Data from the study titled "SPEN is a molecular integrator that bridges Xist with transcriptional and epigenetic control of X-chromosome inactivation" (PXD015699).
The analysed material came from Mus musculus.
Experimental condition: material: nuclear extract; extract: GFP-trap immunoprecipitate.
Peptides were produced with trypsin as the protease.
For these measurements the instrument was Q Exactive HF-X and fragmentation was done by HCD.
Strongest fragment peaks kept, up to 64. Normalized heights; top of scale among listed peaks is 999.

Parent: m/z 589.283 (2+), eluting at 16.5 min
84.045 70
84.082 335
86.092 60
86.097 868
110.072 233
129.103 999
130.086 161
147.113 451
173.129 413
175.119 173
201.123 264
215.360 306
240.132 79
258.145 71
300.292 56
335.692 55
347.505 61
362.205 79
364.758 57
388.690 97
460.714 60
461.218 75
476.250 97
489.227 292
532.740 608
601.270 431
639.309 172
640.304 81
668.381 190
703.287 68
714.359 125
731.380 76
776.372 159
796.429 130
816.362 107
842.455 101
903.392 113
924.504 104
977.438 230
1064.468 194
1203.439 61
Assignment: LSGGSHYNSQK
How sure: 99%
Runners-up: none
Monoisotopic mass: 1176.5523 Da; Matched intensity: 74%; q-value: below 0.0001; Taxon: Mus musculus
Peak assignments: 147.113 is y(1); 362.205 is y(3); 476.250 is y(4); 639.309 is y(5); 776.372 is y(6); 388.690 is y(6)²⁺; 460.714 is y(8)²⁺; 977.438 is y(9); 489.227 is y(9)²⁺; 1064.468 is y(10); 532.740 is y(10)²⁺; 201.123 is b(2); 258.145 is b(3); 816.362 is b(8); 903.392 is b(9); 129.103 is y(1)-H2O; 130.086 is y(1)-NH3; 240.132 is b(3)-H2O; 173.129 is a(2); 84.045 is Q-NH3 immonium; 84.082 is K-NH3 immonium; 86.097 is L/I immonium; 110.072 is H immonium